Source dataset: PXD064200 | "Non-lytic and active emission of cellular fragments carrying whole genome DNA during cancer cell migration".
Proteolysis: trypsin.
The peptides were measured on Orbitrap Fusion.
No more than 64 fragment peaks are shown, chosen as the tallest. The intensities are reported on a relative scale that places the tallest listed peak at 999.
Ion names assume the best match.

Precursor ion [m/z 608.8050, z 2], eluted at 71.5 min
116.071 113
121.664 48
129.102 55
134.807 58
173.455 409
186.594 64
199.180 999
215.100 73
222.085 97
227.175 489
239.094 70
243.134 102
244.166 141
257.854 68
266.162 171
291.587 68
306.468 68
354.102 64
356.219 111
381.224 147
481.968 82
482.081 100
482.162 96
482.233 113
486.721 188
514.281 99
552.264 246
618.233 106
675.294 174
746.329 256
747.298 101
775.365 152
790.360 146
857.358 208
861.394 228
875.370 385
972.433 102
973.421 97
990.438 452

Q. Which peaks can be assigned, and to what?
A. a2+ at 199.180, b2+ at 227.175, y8+ at 990.438, y9++ at 552.264, y7+ at 861.394, y8-H2O++ at 486.721, int(HK) at 266.162, y3+ at 381.224, y6+ at 790.360, y2+ at 244.166, y1+ at 116.071, b3+ at 356.219, int(LE) at 243.134, y8-H2O+ at 972.433, int(TFHK) at 514.281

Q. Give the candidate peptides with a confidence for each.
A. LLEAC[+58.0055]TFHKP
Match probability: 0.99